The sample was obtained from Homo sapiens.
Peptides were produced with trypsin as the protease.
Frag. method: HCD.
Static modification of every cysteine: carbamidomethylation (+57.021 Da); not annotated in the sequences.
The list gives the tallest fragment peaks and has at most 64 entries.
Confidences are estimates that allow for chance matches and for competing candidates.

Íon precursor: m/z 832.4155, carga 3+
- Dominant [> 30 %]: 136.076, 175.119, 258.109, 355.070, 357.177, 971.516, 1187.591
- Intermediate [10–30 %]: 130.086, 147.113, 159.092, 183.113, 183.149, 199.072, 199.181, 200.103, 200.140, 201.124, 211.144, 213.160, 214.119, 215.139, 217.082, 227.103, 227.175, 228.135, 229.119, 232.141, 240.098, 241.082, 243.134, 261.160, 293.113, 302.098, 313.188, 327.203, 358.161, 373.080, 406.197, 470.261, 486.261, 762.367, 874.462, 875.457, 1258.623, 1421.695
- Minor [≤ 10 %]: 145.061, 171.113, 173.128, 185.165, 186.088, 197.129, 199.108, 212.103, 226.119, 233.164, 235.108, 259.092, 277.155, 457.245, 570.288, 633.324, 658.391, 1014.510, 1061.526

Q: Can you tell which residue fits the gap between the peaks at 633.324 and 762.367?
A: The separation is 129.043, consistent with glutamate (E) at residue mass 129.043.

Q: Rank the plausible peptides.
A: [Acetyl]-TNVLYELAQYASEPSEQELLR (0.99)

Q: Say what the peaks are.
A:
- Imm-Y, 136.076
- y1, 175.119
- int. VL-28, 185.165
- int. SE-18, 199.072
- int. EP-28, 199.108
- int. LL-28, 199.181
- int. AQ, 200.103
- int. VL, 213.160
- int. NV, 214.119
- int. EL-28, 215.139
- int. SE, 217.082
- int. EP, 227.103
- int. LL, 227.175
- int. YA, 235.108
- b2-18, 240.098
- b2-17, 241.082
- int. EL, 243.134
- b2, 258.109
- int. LY, 277.155
- int. YE, 293.113
- int. LAQ, 313.188
- int. NVL, 327.203
- b3, 357.177
- int. LYE, 406.197
- b4, 470.261
- y8^2+, 486.261
- b5, 633.324
- y5, 658.391
- b6, 762.367
- y7, 874.462
- b7, 875.457
- y8, 971.516
- y18-17^2+, 1061.526
- y10, 1187.591
- y11, 1258.623
- y12, 1421.695

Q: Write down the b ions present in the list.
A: b2, b3, b4, b5, b6 and b7.

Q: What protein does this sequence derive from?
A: NADPH--cytochrome P450 reductase (POR, P16435), residues 383 to 403.